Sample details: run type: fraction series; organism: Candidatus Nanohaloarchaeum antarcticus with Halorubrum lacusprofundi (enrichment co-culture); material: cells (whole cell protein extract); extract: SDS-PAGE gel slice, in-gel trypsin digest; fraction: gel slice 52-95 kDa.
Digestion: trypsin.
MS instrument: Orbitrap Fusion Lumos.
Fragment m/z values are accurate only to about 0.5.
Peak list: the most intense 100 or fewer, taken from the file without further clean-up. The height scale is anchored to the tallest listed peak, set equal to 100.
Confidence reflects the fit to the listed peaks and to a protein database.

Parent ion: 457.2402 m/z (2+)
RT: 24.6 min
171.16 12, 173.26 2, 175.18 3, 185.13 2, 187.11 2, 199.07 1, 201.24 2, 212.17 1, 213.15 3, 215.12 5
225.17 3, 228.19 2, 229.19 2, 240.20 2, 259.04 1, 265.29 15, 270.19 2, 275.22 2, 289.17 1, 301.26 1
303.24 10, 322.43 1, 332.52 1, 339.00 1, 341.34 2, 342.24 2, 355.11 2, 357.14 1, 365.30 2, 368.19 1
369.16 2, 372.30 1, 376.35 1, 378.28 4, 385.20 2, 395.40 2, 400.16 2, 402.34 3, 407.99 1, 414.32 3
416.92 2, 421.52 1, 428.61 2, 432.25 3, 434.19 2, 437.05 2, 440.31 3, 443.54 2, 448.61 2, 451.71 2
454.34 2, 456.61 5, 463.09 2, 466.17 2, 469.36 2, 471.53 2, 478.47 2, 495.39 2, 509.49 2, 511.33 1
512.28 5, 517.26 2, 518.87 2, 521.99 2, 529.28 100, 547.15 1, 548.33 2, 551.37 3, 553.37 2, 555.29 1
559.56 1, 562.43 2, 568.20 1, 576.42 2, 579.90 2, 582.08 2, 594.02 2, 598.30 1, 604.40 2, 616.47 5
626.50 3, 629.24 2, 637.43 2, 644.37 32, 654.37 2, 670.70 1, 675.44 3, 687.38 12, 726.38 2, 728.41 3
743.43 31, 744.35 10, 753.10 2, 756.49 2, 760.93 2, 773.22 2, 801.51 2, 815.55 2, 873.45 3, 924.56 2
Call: GLVDPEQR (99%)
Modifications: none; Molecular formula: C38H64N12O14; Calculated monoisotopic mass: 912.4665 Da; Precursor error: -0.7 ppm; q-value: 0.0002; Neutral mass: 912.466 Da; Order taken from the database: G1-L2
Peak annotations: 529.28 [y4], 644.37 [y5], 743.43 [y6], 265.29 [y4^2], 171.16 [b2], 303.24 [y2], 744.35 [y6 M+1], 512.28 [y4-17], 432.25 [y3], 414.32 [y3-18], 175.18 [y1], 385.20 [b4], 270.19 [b3]